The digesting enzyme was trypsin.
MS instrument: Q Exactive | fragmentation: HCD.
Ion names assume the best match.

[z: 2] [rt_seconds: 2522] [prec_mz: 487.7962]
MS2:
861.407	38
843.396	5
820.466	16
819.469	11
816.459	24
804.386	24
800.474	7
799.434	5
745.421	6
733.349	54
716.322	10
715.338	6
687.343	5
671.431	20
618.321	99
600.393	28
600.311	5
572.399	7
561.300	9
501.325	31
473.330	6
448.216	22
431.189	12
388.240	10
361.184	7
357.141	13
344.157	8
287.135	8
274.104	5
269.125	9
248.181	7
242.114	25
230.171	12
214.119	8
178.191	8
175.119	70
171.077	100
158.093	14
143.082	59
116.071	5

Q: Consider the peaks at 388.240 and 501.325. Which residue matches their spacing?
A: The observed gap, 113.085, agrees with the residue mass of leucine or isoleucine (L/I), 113.084.

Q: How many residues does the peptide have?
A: 7 residues in total.

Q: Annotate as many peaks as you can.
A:
175.119,y1
388.240,b2
501.325,b3
600.393,b4
671.431,b5
800.474,b6
158.093,y1-NH3
287.135,y2-NH3
473.330,a3
572.399,a4
230.171,whole tag

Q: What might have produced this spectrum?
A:
1) (+229.16)-GTLVAER	high

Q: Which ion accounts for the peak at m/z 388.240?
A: The ion b2 accounts for m/z 388.240: the first 2 residues (GT), charge 1+.

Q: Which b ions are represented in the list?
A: b2, b3, b4, b5 and b6.

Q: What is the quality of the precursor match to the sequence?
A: That is an error of +2.0 ppm, since the calculated m/z is 487.7952.

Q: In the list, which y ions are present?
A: y1.